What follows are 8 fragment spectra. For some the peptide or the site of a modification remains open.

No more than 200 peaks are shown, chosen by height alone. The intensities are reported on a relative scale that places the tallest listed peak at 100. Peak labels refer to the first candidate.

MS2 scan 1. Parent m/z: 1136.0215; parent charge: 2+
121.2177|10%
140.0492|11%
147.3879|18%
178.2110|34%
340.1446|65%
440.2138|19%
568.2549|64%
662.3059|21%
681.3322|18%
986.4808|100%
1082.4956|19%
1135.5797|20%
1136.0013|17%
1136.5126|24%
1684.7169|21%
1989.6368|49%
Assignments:
- 662.3059: y6
- 986.4808: y9
- 340.1446: b3
- 568.2549: b5
- 681.3322: b6
- 440.2138: internal-DPNI
Leading candidate: MAHLDIMEIDDPNIDAAEEK with an M+1 precursor [90%]

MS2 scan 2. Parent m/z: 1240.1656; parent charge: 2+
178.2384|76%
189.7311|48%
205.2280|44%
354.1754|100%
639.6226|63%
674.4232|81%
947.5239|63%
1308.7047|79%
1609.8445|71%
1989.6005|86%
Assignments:
- 674.4232: y6
- 947.5239: y9
- 1308.7047: y12
- 1609.8445: y15
- 354.1754: internal-PQQ
Leading candidate: TSITPQQITTVDVFSGEPLGIFK with an M+1 precursor [60%]

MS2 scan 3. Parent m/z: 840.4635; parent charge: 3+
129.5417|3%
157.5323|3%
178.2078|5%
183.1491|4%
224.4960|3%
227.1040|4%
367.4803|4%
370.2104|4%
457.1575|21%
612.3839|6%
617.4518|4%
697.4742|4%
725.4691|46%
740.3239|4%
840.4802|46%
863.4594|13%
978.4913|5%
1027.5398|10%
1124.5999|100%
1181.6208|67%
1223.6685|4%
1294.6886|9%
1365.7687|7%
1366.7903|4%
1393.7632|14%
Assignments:
- 1027.5398: y10
- 1124.5999: y11
- 1223.6685: y12
- 612.3839: b6
- 725.4691: b7
- 1181.6208: b11
- 1294.6886: b12
- 1393.7632: b13
- 697.4742: a7
- 1365.7687: a13
- 227.1040: internal-PE
- 370.2104: internal-ALNA
- 457.1575: internal-PEDD
Leading candidate: RAATVLLPEDDIVPPALNAALDDK with an M+2 precursor [90%]

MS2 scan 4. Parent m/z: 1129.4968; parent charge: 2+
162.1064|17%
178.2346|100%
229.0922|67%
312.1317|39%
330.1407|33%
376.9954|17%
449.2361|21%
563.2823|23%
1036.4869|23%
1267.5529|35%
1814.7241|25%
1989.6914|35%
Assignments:
- 449.2361: y4
- 563.2823: y5
- 1036.4869: y10
- 1267.5529: y13
- 229.0922: b2
- 330.1407: b3
- 312.1317: b3-H2O
Leading candidate: NNTLNTSNMSGSGDGIMNTSNK with an M+1 precursor [90%]

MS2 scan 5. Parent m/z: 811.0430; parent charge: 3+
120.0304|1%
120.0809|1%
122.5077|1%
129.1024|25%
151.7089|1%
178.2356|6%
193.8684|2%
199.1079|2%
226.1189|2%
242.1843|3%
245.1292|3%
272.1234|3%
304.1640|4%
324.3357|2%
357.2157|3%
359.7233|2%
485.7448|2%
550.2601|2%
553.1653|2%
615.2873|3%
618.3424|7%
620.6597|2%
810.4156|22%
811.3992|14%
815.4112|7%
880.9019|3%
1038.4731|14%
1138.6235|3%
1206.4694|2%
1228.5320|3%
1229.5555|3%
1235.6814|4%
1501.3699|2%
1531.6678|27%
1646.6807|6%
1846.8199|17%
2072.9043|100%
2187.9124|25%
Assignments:
- 304.1640: y2
- 485.7448: y7++
- 550.2601: y8++
- 1531.6678: y12
- 1646.6807: y13
- 1846.8199: y15
- 2072.9043: y17
- 2187.9124: y18
- 242.1843: b2
- 357.2157: b3
- 120.0809: imm. F
Leading candidate: IKDPESLDTSDEEFSFREER with an M+2 precursor [90%]

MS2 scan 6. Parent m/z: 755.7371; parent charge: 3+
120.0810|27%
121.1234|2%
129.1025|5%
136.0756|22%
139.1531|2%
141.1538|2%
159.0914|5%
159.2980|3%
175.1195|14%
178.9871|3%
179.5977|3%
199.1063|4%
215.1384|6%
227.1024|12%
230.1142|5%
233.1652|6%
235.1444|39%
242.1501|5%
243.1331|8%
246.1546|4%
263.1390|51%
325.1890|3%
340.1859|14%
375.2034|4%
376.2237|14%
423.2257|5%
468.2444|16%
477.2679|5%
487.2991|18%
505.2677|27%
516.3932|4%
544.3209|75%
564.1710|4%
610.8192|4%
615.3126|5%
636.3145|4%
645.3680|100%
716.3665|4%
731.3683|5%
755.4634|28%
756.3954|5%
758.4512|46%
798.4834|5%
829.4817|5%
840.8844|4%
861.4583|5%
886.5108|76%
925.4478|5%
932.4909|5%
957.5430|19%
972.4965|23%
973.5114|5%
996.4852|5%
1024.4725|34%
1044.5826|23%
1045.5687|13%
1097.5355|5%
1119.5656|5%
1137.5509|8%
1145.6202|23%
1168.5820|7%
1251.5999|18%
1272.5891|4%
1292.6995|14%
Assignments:
- 175.1195: y1
- 246.1546: y2
- 487.2991: y5
- 544.3209: y6
- 645.3680: y7
- 758.4512: y8
- 829.4817: y9
- 886.5108: y10
- 957.5430: y11
- 1044.5826: y12
- 1145.6202: y13
- 1292.6995: y14
- 263.1390: b2
- 376.2237: b3
- 505.2677: b4
- 731.3683: b6
- 972.4965: b8
- 1119.5656: b9
- 235.1444: a2
- 477.2679: a4
- 199.1063: internal-EP-CO
- 215.1384: internal-LT
- 227.1024: internal-EP
- 242.1501: internal-LQ
- 243.1331: internal-LE
- 340.1859: internal-LEP
- 468.2444: internal-PELQ
- 615.3126: internal-PELQF
- 716.3665: internal-PELQFT
- 120.0810: imm. F
- 136.0756: imm. Y
Leading candidate: YVLEPELQFTSAGALTGGALAR with an M+1 precursor [99%]

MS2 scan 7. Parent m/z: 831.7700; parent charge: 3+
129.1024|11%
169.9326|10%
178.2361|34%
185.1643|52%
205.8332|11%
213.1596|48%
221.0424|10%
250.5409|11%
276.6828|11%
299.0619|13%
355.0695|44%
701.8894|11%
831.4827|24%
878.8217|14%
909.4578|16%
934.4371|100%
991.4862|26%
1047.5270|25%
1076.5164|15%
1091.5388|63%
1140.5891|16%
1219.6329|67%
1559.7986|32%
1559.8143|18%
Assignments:
- 1219.6329: y10
- 1559.7986: y13
- 909.4578: y15++
- 1047.5270: y17++
- 1140.5891: y19++
- 213.1596: b2
- 129.1024: y1-H2O
- 185.1643: a2
Leading candidate: VLVSLYEEPDKPEDALEYVRK with an M+1 precursor [90%]

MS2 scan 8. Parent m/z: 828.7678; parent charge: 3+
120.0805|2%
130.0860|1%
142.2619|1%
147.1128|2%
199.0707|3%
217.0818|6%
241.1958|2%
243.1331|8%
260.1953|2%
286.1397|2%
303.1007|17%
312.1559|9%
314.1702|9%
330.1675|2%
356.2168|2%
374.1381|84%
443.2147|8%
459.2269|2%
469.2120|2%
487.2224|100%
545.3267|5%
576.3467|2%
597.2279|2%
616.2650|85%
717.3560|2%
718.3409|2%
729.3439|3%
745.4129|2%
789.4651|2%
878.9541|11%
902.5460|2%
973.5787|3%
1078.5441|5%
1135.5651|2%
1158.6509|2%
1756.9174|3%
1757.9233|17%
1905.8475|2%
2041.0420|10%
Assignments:
- 147.1128: y1
- 260.1953: y2
- 545.3267: y5
- 789.4651: y7
- 902.5460: y8
- 973.5787: y9
- 1158.6509: y11
- 1756.9174: y16
- 878.9541: y16++
- 217.0818: b2
- 330.1675: b3
- 130.0860: y1-NH3
- 199.0707: b2-H2O
- 312.1559: b3-H2O
Leading candidate: ESILN(+0.98)GLPEDKENAALMLGEVIK [90%]

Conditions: The study covers Spodoptera frugiperda and Trichoplusia ni. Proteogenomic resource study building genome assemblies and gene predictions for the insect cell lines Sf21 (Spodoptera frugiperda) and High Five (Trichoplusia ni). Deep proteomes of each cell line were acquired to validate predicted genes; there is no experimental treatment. Proteins were cut into peptides with trypsin. Fragments with a clear isotope pattern were recalculated as singly charged ions.